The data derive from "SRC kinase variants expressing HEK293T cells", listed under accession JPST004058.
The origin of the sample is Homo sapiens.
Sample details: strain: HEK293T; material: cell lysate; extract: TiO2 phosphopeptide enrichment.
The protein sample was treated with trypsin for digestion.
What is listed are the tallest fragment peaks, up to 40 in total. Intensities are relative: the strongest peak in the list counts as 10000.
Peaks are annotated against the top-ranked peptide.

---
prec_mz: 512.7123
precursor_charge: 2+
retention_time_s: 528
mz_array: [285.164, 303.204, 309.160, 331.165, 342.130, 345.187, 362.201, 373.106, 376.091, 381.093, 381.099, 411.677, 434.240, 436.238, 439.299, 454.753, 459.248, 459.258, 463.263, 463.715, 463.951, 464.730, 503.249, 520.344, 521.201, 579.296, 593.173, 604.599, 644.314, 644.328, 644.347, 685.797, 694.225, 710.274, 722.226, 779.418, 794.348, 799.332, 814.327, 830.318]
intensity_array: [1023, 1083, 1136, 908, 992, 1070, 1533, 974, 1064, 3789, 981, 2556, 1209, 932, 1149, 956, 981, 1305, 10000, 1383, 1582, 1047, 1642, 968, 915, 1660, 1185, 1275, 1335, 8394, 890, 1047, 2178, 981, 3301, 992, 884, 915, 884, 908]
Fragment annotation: y6 at 644.328, b2 at 381.093, b5 at 722.226, a5 at 694.225, precursor-98(2+) at 463.715, b4 at 593.173, y3 at 303.204, internal-PDE at 342.130
Possible peptides:
* Y[+79.9663]HPDEVGK (strong, 90%)
Modified residues: phosphorylation on Y1 | Theoretical neutral mass: 1023.4063 Da | Error: +3.7 ppm | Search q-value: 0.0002 | Protein match: Serrate RNA effector molecule homolog (SRRT, Q9BXP5) | Residues: 201-208 | Species: Homo sapiens | Neutral mass: 1023.410 Da | Order taken from the database: Y1-H2, P3-D4, V6-K8